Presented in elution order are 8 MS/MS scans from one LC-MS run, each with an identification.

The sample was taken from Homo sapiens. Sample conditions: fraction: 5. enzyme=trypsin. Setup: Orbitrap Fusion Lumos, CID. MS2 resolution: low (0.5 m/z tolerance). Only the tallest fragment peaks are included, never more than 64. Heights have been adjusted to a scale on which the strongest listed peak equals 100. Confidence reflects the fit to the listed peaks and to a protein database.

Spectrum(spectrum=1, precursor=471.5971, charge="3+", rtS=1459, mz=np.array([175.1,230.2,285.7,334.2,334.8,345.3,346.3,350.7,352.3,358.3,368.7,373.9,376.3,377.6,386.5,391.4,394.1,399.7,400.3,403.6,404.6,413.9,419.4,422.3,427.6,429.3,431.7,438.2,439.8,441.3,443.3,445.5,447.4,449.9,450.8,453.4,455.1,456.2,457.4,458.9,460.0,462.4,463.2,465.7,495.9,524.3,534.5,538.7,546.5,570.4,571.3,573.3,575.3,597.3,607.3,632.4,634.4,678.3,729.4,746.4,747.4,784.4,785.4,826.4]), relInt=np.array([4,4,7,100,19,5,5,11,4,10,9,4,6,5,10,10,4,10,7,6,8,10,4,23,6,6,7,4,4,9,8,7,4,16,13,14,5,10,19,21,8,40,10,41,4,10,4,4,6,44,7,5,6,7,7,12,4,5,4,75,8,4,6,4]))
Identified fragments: 376.3 is y1 +K[TMT6plex], 570.4 is y3 +PP, 334.2 is y4²⁺ +P, 391.4 is y5²⁺ +N, 632.4 is b4, 746.4 is b5 +N, 422.3 is b6²⁺ +P, 358.3 is y1-H2O, 456.2 is y6²⁺ or y2-NH3, 465.7 is precursor-H2O³⁺, 571.3 is y3+i, 747.4 is b5+i
Best candidate: [TMT6plex]-ESGENPPPK[TMT6plex]
Assignment confidence: fairly confident
Source protein: Chromosome-associated kinesin KIF4A (KIF4A, O95239)

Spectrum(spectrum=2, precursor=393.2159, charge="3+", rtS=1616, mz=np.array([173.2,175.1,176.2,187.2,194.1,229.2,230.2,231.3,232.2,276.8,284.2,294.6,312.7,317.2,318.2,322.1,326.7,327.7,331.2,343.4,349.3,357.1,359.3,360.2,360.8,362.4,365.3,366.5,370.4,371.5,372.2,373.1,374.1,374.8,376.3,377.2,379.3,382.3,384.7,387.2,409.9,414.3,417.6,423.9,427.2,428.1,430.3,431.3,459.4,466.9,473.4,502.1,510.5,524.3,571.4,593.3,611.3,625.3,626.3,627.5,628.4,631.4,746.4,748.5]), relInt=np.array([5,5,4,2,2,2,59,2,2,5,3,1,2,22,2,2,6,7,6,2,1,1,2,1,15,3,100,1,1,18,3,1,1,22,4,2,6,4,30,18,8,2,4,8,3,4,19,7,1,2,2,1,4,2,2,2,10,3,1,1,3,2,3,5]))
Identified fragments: 175.1 is y1 +R, 317.2 is y3 +AA, 430.3 is y4 +I, 284.2 is y5²⁺ +H, 327.7 is y6²⁺ +S, 524.3 is b2 +[TMT6plex]-MY, 611.3 is b3 +S, 748.5 is b4 +H, 374.8 is b4²⁺, 387.2 is precursor-H2O³⁺
Best candidate: [TMT6plex]-MYSHIAAR
Assignment confidence: confident
Source protein: Unhealthy ribosome biogenesis protein 2 homolog (URB2, Q14146)

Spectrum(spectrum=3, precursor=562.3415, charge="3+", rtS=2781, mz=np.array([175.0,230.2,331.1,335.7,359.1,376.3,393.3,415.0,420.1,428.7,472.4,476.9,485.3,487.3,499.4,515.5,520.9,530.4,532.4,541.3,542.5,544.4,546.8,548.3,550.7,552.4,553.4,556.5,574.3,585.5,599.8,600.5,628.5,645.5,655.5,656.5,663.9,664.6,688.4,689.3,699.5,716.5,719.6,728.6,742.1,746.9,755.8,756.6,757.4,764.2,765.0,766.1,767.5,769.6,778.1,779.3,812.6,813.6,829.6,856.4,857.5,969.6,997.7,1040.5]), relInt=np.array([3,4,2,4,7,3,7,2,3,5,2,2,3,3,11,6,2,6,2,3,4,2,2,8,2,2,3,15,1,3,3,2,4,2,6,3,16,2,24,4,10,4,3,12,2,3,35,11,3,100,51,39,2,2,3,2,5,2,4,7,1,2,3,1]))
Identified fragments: 175.0 is y1 +R, 645.5 is y3 +IK[TMT6plex], 716.5 is y4 +A, 829.6 is y5 +L, 997.7 is y7 +PA, 499.4 is y7²⁺, 599.8 is y9²⁺ +SN, 663.9 is y10²⁺ +Q, 359.1 is b1 +[TMT6plex]-E, 487.3 is b2 +Q, 688.4 is b4 +SN, 393.3 is b5²⁺ +P, 856.4 is b6 +A, 428.7 is b6²⁺, 969.6 is b7 +L, 485.3 is b7²⁺, 1040.5 is b8 +A, 755.8 is b10²⁺ +IK[TMT6plex], 628.5 is y3-NH3, 699.5 is y4-NH3, 331.1 is a1, 689.3 is b4+i, 857.5 is b6+i
Best candidate: [TMT6plex]-EQSNPALAIK[TMT6plex]R
Assignment confidence: confident
Source protein: Cyclin-dependent kinase 7 (CDK7, P50613)

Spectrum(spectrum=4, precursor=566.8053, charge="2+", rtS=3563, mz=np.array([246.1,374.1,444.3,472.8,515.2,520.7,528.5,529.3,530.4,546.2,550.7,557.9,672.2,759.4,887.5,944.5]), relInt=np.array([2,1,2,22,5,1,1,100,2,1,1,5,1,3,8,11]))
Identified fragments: 246.1 is y3 +GLG, 759.4 is b5, 887.5 is b6 +Q, 944.5 is b7 +G, 557.9 is precursor-H2O²⁺
Best candidate: [TMT6plex]-SEAELQGLG
Assignment confidence: fairly confident
Source protein: SH2 domain-containing protein 5 (SH2D5, Q6ZV89)

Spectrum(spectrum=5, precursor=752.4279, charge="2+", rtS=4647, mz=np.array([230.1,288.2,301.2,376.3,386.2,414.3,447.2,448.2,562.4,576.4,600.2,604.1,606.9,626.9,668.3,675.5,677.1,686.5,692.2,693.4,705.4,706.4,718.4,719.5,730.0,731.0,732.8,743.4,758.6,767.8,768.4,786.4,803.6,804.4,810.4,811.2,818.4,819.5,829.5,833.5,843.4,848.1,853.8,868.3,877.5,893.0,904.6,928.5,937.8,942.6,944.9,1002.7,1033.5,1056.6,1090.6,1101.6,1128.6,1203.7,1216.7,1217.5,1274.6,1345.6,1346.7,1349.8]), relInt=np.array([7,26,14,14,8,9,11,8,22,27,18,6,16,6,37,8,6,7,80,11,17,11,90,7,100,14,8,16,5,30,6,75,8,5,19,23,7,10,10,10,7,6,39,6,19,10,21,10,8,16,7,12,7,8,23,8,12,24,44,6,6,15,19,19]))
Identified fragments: 288.2 is y2 +LR, 829.5 is y7, 928.5 is y8 +V, 1056.6 is y9 +Q, 1203.7 is y10 +F, 301.2 is b1 +[TMT6plex]-A, 576.4 is b3 +FQ, 675.5 is b4 +V, 803.6 is b5 +Q, 1002.7 is b7 +QA, 1101.6 is b8 +V, 1216.7 is b9 +D, 386.2 is y3-NH3, 786.4 is b5-NH3, 743.4 is precursor-H2O²⁺, 804.4 is b5+i, 1217.5 is b9+i
Best candidate: [TMT6plex]-AFQVQQAVDLR
Assignment confidence: confident
Source protein: Bone morphogenetic protein 1 (BMP1, P13497)

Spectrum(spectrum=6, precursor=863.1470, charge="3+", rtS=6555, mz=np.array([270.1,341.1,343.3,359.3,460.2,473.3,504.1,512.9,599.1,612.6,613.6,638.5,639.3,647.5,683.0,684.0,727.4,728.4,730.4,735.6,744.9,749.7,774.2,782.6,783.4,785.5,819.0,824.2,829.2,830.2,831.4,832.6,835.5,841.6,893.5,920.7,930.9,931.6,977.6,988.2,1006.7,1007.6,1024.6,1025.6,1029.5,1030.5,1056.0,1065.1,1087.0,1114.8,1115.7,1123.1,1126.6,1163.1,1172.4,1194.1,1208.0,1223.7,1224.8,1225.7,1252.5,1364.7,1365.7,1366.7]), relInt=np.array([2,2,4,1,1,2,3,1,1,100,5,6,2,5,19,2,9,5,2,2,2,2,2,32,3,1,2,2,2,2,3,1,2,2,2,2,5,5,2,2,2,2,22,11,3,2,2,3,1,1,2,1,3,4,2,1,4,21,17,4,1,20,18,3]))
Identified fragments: 730.4 is y7, 1126.6 is y11, 1223.7 is y12 +P, 612.6 is y12²⁺, 782.6 is y16²⁺, 930.9 is y19²⁺ +PSL, 343.3 is b1 +[TMT6plex]-L, 727.4 is b5, 1024.6 is b8 +PSL, 1364.7 is b12, 683.0 is b12²⁺, 728.4 is b5+i, 1025.6 is b8+i, 1224.8 is y12+i, 1365.7 is b12+i
Best candidate: [TMT6plex]-LPGTEPSLPDGAPPVTVQAATLAR
Assignment confidence: confident
Source protein: Dedicator of cytokinesis protein 6 (DOCK6, Q96HP0)

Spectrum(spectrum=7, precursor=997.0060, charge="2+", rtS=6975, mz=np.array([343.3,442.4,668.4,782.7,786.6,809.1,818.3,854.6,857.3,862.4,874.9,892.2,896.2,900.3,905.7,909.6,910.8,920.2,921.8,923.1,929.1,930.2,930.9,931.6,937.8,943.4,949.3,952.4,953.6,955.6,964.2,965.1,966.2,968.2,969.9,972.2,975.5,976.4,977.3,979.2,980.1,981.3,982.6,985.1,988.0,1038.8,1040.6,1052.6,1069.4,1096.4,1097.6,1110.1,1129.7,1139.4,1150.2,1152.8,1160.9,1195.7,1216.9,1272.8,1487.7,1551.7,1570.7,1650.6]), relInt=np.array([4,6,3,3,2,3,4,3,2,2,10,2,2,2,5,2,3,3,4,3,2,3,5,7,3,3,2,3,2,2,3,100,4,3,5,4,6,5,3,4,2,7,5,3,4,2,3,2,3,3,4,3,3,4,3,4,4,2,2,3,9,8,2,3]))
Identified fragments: 1551.7 is y13, 343.3 is b1 +[TMT6plex]-I, 442.4 is b2 +V, 668.4 is b4 +PE, 854.6 is b6 +GE, 1040.6 is b7 +W, 1097.6 is b8 +G, 988.0 is precursor-H2O²⁺
Best candidate: [TMT6plex]-IVPEGEWGQFM[Oxidation]DALR
Assignment confidence: fairly confident
Source protein: RNA cytosine C(5)-methyltransferase NSUN2 (NSUN2, Q08J23)

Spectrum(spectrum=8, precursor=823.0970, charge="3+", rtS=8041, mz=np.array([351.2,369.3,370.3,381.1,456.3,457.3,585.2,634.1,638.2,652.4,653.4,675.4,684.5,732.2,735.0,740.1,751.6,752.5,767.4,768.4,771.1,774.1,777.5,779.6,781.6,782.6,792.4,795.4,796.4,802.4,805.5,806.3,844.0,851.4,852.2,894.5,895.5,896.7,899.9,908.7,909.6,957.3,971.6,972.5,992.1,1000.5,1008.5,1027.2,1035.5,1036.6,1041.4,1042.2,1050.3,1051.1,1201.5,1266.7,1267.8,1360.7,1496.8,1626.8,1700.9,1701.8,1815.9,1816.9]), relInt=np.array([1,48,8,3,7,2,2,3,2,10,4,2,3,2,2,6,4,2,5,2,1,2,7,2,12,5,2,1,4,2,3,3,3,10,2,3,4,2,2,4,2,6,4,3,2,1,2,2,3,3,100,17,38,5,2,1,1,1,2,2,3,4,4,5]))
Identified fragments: 369.3 is y3 +PPR, 652.4 is y6 +PSV, 767.4 is y7 +D, 971.6 is y9 +GF, 844.0 is y15²⁺, 456.3 is b2 +[TMT6plex]-LL, 781.6 is b5 +PVE, 1266.7 is b9, 684.5 is b10²⁺ +T, 1496.8 is b11 +E, 777.5 is b12²⁺ +G, 1700.9 is b13 +F, 851.4 is b13²⁺, 1050.3 is b17²⁺, 740.1 is b11-H2O²⁺, 1041.4 is b17-H2O²⁺, 370.3 is y3+i, 457.3 is b2+i, 653.4 is y6+i, 768.4 is y7+i, 782.6 is b5+i, 972.5 is y9+i, 1701.8 is b13+i
Best candidate: [TMT6plex]-LLPVEPC[Carbamidomethyl]DLTEGFDPSVPPR
Assignment confidence: confident
Source protein: Gem-associated protein 2 (GEMIN2, O14893)